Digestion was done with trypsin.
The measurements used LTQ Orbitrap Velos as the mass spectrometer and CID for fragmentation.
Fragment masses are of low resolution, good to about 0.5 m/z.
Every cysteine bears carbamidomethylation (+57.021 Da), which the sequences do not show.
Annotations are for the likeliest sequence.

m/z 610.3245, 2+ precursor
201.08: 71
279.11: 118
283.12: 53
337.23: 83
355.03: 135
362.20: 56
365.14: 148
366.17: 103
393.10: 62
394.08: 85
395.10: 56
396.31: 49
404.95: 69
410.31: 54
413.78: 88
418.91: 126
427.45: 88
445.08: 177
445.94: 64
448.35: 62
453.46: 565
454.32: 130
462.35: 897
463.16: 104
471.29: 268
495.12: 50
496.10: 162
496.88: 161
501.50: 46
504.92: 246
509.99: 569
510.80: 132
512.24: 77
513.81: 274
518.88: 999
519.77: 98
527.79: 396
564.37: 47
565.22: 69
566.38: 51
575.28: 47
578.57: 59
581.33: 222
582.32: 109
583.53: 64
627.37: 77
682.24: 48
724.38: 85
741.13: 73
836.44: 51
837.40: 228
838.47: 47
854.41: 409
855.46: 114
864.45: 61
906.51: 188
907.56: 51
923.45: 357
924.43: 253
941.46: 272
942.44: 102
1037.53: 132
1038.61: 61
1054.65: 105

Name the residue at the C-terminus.
F = phenylalanine.

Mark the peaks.
279.11 [y2]; 864.45 [y7]; 512.24 [b4]; 627.37 [b5]; 854.41 [b7]; 941.46 [b8]; 471.29 [b8++]; 1054.65 [b9]; 527.79 [b9++]; 575.28 [y5-H2O]; 495.12 [b4-NH3]; 724.38 [b6-NH3]; 836.44 [b7-H2O]; 837.40 [b7-NH3]; 923.45 [b8-H2O]; 1037.53 [b9-NH3]; 838.47 [b7-NH3 13C]; 855.46 [b7 13C]; 942.44 [b8 13C]; 1038.61 [b9-NH3 13C]

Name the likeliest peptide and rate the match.
1. QNIRDNISLF - 99%

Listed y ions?
y2 and y7.

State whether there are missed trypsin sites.
Cleavage was missed after R4, for a total of 1.

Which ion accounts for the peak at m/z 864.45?
Ion y7 is the peak at m/z 864.45: the last 7 residues (RDNISLF), charge 1+.

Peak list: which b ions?
b4, b5, b7, b8 and b9.